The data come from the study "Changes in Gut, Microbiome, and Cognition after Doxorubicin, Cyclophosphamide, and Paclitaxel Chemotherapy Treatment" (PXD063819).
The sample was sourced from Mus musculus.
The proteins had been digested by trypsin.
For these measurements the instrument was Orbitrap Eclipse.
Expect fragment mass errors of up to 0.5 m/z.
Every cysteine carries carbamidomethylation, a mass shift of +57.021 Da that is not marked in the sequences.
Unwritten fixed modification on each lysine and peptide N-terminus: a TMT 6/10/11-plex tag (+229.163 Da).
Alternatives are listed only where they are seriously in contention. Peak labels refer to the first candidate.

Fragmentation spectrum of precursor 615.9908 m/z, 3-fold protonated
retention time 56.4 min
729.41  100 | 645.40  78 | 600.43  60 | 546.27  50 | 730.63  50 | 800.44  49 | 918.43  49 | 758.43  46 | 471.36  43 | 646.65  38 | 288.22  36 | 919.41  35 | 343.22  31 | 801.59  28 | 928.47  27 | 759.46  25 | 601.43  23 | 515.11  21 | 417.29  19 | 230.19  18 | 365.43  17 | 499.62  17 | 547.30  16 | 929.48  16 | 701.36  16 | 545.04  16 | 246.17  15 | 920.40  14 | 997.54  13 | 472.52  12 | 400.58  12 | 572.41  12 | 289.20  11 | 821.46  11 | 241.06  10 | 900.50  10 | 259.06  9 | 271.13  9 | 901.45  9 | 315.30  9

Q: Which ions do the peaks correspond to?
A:
271.13  y2-NH3
288.22  y2
315.30  a1
343.22  b1
417.29  y3
471.36  b2
472.52  b2 isotope
545.04  b7++
546.27  y4
547.30  y4 isotope
572.41  a3
600.43  b3
645.40  y5
729.41  b4
758.43  y6
759.46  y6 isotope
800.44  b5
801.59  b5 isotope
900.50  y7-H2O or a6
918.43  y7
919.41  y7 isotope
928.47  b6
929.48  b6 isotope

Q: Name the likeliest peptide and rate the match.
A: IQEEAQCLVEELR, probability 99%

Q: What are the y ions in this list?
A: y2, y3, y4, y5, y6 and y7.

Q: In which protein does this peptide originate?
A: Cytochrome P450 2B10 (Cyp2b10, P12791), residues 146 to 158.